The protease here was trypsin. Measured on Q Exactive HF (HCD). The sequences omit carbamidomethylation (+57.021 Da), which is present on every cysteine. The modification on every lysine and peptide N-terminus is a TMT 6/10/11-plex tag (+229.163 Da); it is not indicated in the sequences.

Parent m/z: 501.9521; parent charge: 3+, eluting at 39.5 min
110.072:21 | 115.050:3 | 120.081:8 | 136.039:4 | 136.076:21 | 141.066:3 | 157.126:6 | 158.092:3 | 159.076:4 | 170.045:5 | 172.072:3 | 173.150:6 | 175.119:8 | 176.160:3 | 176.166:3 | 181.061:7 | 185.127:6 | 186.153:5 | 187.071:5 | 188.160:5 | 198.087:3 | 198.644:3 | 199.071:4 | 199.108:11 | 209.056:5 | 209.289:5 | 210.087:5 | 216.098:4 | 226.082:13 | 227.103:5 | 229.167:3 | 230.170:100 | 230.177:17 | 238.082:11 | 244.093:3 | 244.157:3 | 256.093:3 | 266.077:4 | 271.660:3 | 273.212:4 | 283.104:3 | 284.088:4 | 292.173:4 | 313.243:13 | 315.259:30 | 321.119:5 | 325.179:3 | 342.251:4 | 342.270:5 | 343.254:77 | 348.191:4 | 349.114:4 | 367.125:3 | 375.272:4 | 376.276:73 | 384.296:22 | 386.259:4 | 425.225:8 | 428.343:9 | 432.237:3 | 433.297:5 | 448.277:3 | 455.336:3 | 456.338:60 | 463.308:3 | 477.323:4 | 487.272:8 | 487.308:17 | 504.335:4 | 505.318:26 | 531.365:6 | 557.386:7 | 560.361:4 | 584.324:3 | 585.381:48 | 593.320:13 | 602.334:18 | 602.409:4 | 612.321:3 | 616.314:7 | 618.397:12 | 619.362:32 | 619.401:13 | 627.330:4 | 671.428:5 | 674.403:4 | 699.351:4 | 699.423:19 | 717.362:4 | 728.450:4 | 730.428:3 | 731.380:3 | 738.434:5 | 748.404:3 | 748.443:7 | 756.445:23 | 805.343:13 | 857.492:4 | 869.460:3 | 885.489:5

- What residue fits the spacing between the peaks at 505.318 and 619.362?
  Delta = 114.044; match: asparagine (N) (residue mass 114.043).

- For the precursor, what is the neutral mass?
  1502.834 Da, calculated as (m/z − 1.00728) × 3.

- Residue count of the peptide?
  Residue count: 9.

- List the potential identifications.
  IIENGENEK (confidence 0.99)

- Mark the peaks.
  tag ion at 230.17, b1 at 343.25, y1 at 376.28, b2 at 456.34, b3 at 585.38, y3 at 619.36, a1 at 315.26, y2 at 505.32, b5 at 756.45, b4 at 699.42, y3-NH3 at 602.33, y2-H2O at 487.31, internal-EN-H2O at 226.08, a2 at 428.34, a3 at 557.39, b5-H2O at 738.43, internal-GE at 187.07, a4 at 671.43, b6 at 885.49, a6 at 857.49, a5 at 728.45, internal-GE-CO at 159.08, internal-EN-CO at 216.10, internal-NG at 172.07, internal-EN at 244.09, y2-H2O++ at 244.16, y4-NH3 at 731.38, y4 at 748.40